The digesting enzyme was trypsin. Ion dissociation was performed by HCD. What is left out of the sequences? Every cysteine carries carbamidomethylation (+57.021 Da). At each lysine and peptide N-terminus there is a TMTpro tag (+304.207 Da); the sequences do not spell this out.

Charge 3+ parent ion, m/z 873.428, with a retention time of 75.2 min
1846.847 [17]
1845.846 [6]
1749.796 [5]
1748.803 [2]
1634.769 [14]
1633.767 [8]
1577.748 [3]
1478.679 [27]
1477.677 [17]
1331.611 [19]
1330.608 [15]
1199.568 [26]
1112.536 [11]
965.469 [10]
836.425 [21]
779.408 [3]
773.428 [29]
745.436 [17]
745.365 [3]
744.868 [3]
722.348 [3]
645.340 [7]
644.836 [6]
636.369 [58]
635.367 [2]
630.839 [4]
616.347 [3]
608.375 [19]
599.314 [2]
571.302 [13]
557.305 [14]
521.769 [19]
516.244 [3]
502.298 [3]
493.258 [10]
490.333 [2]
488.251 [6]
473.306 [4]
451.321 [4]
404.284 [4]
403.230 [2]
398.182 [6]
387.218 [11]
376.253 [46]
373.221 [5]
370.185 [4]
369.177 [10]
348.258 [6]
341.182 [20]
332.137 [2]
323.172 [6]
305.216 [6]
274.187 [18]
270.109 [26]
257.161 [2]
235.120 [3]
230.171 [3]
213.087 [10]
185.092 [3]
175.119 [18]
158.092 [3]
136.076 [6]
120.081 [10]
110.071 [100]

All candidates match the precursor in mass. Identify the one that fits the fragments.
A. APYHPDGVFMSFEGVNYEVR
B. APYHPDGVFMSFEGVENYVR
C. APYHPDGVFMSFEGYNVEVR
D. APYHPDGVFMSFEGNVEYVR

Option C. Count of matched b and y ions: 22 for A, 21 for B, 24 for C and 21 for D.

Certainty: 99%
Fragment annotation:
ion	m/z
y1	175.12
y2	274.19
y3	403.23
y4	502.30
y5	616.35
y6	779.41
y7	836.43
y8	965.47
y9	1112.54
y10	1199.57
y11	1330.61
y12	1477.68
y14	1633.77
y15	1748.80
y16	1845.85
b1	376.25
b2	473.31
b3	636.37
b4	773.43
b4^2	387.22
b6^2	493.26
b7^2	521.77
b8^2	571.30
b9^2	644.84
y1-NH3	158.09
y2-NH3	257.16
y5-NH3	599.31
b11-H2O^2	744.87
a1	348.26
a3	608.38
a4	745.44
int(PD-CO)	185.09
int(PD)	213.09
int(HP)	235.12
int(PDG)	270.11
int(PDGV)	369.18
int(PYH)	398.18
int(PDGVF)	516.24
H immonium	110.07
F immonium	120.08
Y immonium	136.08
whole tag	305.22
b9^2 isotope	645.34
b11-H2O^2 isotope	745.37
y11 isotope	1331.61
y12 isotope	1478.68
y14 isotope	1634.77